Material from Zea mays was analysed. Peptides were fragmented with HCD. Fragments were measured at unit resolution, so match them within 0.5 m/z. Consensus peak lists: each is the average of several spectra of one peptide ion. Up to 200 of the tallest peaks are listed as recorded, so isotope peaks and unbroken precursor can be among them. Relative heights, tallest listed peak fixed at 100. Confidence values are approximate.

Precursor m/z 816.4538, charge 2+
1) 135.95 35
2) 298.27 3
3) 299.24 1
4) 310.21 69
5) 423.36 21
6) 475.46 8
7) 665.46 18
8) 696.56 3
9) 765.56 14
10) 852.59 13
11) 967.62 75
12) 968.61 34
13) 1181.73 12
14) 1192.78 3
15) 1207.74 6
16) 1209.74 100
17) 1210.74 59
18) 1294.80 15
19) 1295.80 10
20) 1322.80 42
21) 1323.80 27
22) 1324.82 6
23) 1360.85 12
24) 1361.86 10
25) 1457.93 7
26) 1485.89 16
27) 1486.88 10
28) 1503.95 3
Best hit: DRPIAVLSDIEIYK
Estimated confidence: firm, 99%
Calculated mass: 1630.8930 Da; Cleavages seen: 7 of 13
Fragment matches:
1209.74 b11
967.62 b9
310.21 y2
1210.74 b11+i
1322.80 b12
968.61 b9+i
1323.80 b12+i
423.36 y3
665.46 y5
1485.89 b13
1294.80 a12
765.56 b7
852.59 b8
1360.85 y12
1181.73 a11
1361.86 y12+i
1486.88 b13+i
475.46 b9-H2O²⁺
1457.93 a13
1192.78 b11-NH3